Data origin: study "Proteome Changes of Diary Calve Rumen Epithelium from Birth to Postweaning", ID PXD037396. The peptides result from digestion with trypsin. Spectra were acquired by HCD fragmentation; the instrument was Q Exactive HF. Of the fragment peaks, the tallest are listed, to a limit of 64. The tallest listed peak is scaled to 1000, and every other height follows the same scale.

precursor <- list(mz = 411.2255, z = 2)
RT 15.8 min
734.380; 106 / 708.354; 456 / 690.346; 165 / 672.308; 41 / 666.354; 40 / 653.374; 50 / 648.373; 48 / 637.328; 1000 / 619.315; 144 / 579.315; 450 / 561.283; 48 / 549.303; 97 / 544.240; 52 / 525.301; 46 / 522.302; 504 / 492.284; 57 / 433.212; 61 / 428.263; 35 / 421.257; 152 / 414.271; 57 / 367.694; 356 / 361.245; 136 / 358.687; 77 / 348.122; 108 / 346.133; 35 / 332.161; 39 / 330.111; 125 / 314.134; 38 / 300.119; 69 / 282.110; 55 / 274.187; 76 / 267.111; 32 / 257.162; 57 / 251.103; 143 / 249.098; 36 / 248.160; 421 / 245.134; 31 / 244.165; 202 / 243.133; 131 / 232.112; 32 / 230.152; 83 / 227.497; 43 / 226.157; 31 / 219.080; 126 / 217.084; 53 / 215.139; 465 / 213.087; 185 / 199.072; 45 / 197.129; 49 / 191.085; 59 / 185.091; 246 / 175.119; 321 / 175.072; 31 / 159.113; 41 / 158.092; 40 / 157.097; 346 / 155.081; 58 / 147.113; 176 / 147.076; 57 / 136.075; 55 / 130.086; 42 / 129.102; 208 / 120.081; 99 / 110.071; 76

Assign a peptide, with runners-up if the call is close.
IESMITK
Conf.: high, 98%

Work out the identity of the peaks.
* 147.113 = y1
* 248.160 = y2
* 361.245 = y3
* 492.284 = y4
* 579.315 = y5
* 708.354 = y6
* 243.133 = b2
* 129.102 = y1-H2O
* 130.086 = y1-NH3
* 230.152 = y2-H2O
* 690.346 = y6-H2O
* 215.139 = a2
* 330.111 = internal ESM-H2O
* 332.161 = internal SMI
* 348.122 = internal ESM
* 433.212 = internal SMIT

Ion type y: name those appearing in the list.
y1, y2, y3, y4, y5 and y6.

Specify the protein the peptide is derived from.
Transmembrane serine protease 11D (TMPRSS11D, F1N205), residues 80 to 86 (not unique: other genes encoding it, 1).

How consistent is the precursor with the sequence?
Calculated m/z: 411.2255; error: 0.0 ppm.